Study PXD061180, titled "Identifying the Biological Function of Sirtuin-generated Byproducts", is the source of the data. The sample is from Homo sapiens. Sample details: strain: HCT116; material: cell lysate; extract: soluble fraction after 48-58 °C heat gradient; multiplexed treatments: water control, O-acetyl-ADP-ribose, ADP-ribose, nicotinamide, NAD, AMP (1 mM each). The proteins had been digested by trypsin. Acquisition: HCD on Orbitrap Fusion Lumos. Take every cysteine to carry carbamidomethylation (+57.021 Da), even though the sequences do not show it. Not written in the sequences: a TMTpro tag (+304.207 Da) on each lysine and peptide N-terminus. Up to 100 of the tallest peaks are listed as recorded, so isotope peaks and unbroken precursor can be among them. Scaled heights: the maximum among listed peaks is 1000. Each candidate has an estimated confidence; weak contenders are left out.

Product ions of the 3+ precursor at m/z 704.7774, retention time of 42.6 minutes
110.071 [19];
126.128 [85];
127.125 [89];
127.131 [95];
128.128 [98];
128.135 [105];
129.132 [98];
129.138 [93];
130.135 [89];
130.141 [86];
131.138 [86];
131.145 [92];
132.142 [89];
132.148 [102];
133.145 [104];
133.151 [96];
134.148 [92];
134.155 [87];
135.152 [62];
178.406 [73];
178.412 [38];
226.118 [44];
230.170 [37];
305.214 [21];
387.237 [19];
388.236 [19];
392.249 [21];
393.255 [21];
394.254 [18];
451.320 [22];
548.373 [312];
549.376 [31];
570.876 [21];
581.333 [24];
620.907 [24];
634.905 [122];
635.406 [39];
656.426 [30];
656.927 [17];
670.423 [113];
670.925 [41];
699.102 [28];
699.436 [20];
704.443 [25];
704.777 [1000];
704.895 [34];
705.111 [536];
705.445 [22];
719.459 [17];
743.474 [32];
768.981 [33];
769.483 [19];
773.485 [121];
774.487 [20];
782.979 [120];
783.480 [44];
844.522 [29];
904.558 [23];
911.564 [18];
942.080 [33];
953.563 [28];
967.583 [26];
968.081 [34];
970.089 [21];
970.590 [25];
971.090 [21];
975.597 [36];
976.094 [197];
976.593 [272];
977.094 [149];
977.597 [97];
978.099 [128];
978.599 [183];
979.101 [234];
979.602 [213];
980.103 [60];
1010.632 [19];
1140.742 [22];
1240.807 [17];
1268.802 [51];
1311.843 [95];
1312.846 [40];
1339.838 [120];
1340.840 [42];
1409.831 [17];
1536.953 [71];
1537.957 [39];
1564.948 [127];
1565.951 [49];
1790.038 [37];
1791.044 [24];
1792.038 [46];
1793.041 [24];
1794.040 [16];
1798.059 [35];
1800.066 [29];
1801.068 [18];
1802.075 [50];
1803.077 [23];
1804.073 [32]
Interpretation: SVLRPAVLQAPQPK (secure, 99%)
Calculated mass: 2111.3076 Da
Matched intensity: 66%
Protein match: Ran-binding protein 3 (RANBP3, Q9H6Z4)
Protein positions: 170-183
Organism: Homo sapiens
Fragment ions: 126.128 tag reporter; 127.125 tag reporter; 127.131 tag reporter; 128.128 tag reporter; 128.135 tag reporter; 129.132 tag reporter; 129.138 tag reporter; 130.135 tag reporter; 130.141 tag reporter; 131.138 tag reporter; 131.145 tag reporter; 132.142 tag reporter; 132.148 tag reporter; 133.145 tag reporter; 133.151 tag reporter; 134.148 tag reporter; 134.155 tag reporter; 135.152 tag reporter; 226.118 int(PQ); 305.214 whole tag; 392.249 b1; 451.320 y1; 548.373 y2; 549.376 y2 iso1; 570.876 b8²⁺; 634.905 b9²⁺; 635.406 b9²⁺ iso1; 670.423 b10²⁺; 670.925 b10²⁺ iso1; 699.102 precursor-NH3³⁺; 699.436 precursor-NH3³⁺ iso1; 704.777 precursor³⁺; 705.111 precursor³⁺ iso1; 705.445 precursor³⁺ iso2; 743.474 b4-NH3; 773.485 y4; 774.487 y4 iso1; 782.979 b12²⁺; 783.480 b12²⁺ iso1; 844.522 y5; 911.564 b6-NH3; 1010.632 b7-NH3; 1140.742 b8; 1240.807 a9; 1268.802 b9; 1311.843 a10; 1312.846 a10 iso1; 1339.838 b10; 1340.840 b10 iso1; 1536.953 a12; 1537.957 a12 iso1; 1564.948 b12; 1565.951 b12 iso1